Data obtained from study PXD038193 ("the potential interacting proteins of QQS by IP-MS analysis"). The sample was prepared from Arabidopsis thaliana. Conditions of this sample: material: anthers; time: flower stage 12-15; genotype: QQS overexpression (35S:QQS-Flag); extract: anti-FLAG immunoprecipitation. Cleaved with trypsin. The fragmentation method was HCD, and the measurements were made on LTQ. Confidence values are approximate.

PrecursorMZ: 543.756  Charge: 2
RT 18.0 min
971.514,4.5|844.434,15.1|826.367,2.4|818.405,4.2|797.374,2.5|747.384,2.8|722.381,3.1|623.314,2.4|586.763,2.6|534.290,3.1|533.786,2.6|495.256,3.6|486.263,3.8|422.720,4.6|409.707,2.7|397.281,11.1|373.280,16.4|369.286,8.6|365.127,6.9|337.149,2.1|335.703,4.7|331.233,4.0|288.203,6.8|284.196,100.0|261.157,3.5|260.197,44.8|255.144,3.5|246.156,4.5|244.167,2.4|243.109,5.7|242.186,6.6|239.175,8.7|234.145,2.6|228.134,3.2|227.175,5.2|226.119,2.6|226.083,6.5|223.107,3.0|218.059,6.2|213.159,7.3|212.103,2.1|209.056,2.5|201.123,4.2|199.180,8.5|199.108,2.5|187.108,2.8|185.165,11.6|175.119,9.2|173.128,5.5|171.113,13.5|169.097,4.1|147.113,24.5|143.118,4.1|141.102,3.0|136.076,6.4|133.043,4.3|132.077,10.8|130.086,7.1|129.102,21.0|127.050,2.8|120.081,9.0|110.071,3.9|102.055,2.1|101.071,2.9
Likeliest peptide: C(cam)GFVQYANK
Posterior probability: 99%
Mods: carbamidomethylation on C1; Elemental formula: C48H71N13O14S; Theoretical neutral mass: 1085.4964 Da; Bond coverage: 6 of 8; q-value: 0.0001; Observed mass: 1085.497 Da
Fragment annotation: 101.071 imm Q, 120.081 imm F, 129.102 y1-H2O, 130.086 y1-NH3, 133.043 a1, 136.076 imm Y, 147.113 y1, 218.059 b2, 261.157 y2, 365.127 b3, 495.256 y4, 623.314 y5, 722.381 y6